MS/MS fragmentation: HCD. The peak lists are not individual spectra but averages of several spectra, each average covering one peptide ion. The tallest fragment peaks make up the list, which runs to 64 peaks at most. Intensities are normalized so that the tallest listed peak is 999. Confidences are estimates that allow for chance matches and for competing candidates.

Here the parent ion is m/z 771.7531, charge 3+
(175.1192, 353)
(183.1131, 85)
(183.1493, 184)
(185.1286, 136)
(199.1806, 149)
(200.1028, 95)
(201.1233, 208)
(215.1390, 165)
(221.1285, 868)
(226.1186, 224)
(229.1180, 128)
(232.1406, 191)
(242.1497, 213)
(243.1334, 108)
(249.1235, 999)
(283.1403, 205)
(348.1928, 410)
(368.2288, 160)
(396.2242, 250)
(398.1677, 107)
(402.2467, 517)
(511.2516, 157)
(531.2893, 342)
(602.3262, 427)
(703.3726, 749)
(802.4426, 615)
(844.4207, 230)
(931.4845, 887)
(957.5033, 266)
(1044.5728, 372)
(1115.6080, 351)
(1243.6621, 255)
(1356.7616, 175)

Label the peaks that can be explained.
175.1192 y1, 232.1406 y2, 402.2467 y4, 531.2893 y5, 602.3262 y6, 703.3726 y7, 802.4426 y8, 931.4845 y9, 1044.5728 y10, 1115.6080 y11, 1243.6621 y12, 1356.7616 y13, 249.1235 b2, 348.1928 b3, 844.4207 b8, 957.5033 b9, 221.1285 a2, 183.1131 int. VT-H2O, 185.1286 int. AI, 200.1028 int. QA, 201.1233 int. VT, 215.1390 int. IE-CO, 226.1186 int. PQ, 229.1180 int. EV, 242.1497 int. IQ, 243.1334 int. IE, 283.1403 int. PQG, 396.2242 int. PQGI, 398.1677 int. DPQG

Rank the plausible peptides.
1. TFVVDPQGIIQAIEVTAEGIGR [almost certain, 99%]

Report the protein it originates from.
Alkyl hydroperoxide reductase C (ahpC, P0AE08), residues 122 to 143.

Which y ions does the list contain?
y1, y2, y4, y5, y6, y7, y8, y9, y10, y11, y12 and y13.